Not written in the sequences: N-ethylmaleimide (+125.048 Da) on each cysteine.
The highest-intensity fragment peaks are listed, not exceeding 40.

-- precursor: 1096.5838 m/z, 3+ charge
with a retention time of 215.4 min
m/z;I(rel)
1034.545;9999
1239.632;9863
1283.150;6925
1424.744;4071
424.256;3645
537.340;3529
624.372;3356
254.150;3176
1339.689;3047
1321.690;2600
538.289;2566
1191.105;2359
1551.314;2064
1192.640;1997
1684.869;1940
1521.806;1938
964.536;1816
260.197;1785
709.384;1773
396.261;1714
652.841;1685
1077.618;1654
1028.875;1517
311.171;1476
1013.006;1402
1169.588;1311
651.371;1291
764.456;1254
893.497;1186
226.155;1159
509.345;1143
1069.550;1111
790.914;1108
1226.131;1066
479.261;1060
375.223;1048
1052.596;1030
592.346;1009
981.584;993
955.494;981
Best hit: SVPGVGLISPPPHHDIYSIEDLAELIYDLK
Conf.: 0.90
Other contenders: none close
Mods: none
Molecular formula: C152H235N35O46
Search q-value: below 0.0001
Protein match: Glutamate synthase [NADH] (Glts, M9NFH8)
Location: 1060-1089
Observed mass: 3286.730 Da
Matched peaks:
254.150	internal-VPG
260.197	y2
311.171	internal-PGVG
375.223	y3
424.256	internal-PGVGL
479.261	b6-H2O
537.340	internal-PGVGLI
538.289	y4
592.346	b7-H2O
651.371	y5
652.841	y11-NH3^2
709.384	y12-NH3^2
764.456	y6
893.497	y7
964.536	y8
1034.545	y28^3
1077.618	y9
1191.105	y20^2
1192.640	y10
1239.632	y21^2
1283.150	y22^2
1321.690	y11
1339.689	y23^2
1424.744	y25^2
1521.806	y13
1551.314	y28^2
1684.869	y14

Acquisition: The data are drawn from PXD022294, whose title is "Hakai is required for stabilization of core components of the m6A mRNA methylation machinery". The sample under study is from Drosophila melanogaster. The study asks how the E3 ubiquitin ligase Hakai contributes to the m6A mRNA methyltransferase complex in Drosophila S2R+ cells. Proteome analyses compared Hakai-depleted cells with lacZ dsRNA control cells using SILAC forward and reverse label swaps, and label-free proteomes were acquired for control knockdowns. Sample details: strain: S2R+; material: cells; genotype: control knockdown (lacZ dsRNA). Protein digestion was performed with trypsin. Mass spectrometer: Q Exactive Plus. Fragmentation method: HCD.